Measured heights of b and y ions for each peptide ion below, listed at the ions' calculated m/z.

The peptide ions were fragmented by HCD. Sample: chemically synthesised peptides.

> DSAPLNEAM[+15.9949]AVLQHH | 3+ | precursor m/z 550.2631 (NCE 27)
```text
156.077;15 y_1
203.066;13 b_2
267.643;2 y_4^2
274.103;3 b_3
293.136;4 y_2
317.177;2 y_5^2
352.696;1 y_6^2
371.156;1 b_4
421.194;5 y_3
426.213;2 y_7^2
461.732;2 y_8^2
526.253;3 y_9^2
534.278;19 y_4
583.275;13 y_10^2
633.347;5 y_5
639.817;7 y_11^2
688.343;100 y_12^2
704.384;7 y_6
723.862;18 y_13^2
727.326;1 b_7
851.419;3 y_7
922.456;3 y_8
1051.499;1 y_9
1165.542;2 y_10
```

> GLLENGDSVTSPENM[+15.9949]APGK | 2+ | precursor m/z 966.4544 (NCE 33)
```text
147.113;9 y_1
171.113;24 b_2
204.134;17 y_2
284.197;30 b_3
301.187;100 y_3
372.224;30 y_4
413.239;7 b_4
519.260;12 y_5
527.282;3 b_5
633.302;19 y_6
699.331;4 b_7
762.345;4 y_7
859.398;62 y_8
885.431;3 b_9
946.430;31 y_9
1047.478;45 y_10
1146.546;11 y_11
1233.578;13 y_12
1348.605;4 y_13
1405.626;8 y_14
1519.669;7 y_15
```

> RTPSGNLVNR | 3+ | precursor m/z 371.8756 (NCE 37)
```text
175.119;100 y_1
258.156;28 b_2
289.162;38 y_2
388.230;50 y_3
442.241;15 b_4
499.262;19 b_5
501.314;18 y_4
613.305;27 b_6
615.357;5 y_5
```

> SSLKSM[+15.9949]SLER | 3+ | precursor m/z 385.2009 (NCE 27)
```text
175.071;34 b_2
175.119;21 y_1
209.126;1 y_3^2
252.642;1 y_4^2
304.162;34 y_2
325.663;1 b_6^2
326.160;2 y_5^2
369.676;2 y_6^2
416.250;4 b_4
417.246;20 y_3
425.721;7 b_8^2
433.724;100 y_7^2
490.266;85 y_8^2
503.282;4 b_5
504.278;37 y_4
533.782;54 y_9^2
650.318;2 b_6
651.313;12 y_5
737.350;3 b_7
738.345;97 y_6
866.440;13 y_7
```